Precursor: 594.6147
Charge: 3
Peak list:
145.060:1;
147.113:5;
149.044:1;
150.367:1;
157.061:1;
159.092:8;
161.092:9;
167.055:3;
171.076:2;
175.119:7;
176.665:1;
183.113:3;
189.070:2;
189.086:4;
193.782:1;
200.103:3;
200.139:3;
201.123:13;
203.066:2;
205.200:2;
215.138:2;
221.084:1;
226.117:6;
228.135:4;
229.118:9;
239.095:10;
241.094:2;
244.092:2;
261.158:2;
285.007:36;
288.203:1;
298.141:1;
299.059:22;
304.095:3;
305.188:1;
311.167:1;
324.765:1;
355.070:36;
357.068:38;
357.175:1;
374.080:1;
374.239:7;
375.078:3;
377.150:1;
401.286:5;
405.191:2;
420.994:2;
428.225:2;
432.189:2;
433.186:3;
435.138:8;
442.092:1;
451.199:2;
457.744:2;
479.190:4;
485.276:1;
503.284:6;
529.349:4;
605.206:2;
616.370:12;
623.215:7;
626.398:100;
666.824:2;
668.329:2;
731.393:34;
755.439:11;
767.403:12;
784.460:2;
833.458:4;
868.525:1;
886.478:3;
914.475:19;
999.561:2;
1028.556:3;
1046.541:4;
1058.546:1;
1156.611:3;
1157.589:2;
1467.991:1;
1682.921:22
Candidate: TSMGMDISDLDLENIK
Confidence: 99%
Modified residues: none | Elemental formula: C73H124N18O29S2 | Monoisotopic mass: 1780.8223 Da | Precursor error: -0.0 ppm | Share of listed intensity explained: 17% | Residues the ladder does not order: T1-S2, M3-G4, M5-D6, S8-L10, N14-I15
What each peak is: y1 (147.113); a2 (161.092); b2-H2O (171.076); b2 (189.086); y3 (374.239); b4 (377.150); y4-H2O (485.276); y4 (503.284); b6-H2O (605.206); y5 (616.370); b6 (623.215); y6 (731.393); y9 (1046.541)

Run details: Organism(s): Caenorhabditis elegans. The digestion used trypsin. Acquisition instrument: Q Exactive. These are deconvoluted peaks, so an ion of higher charge, the precursor included, can appear at its 1+ m/z.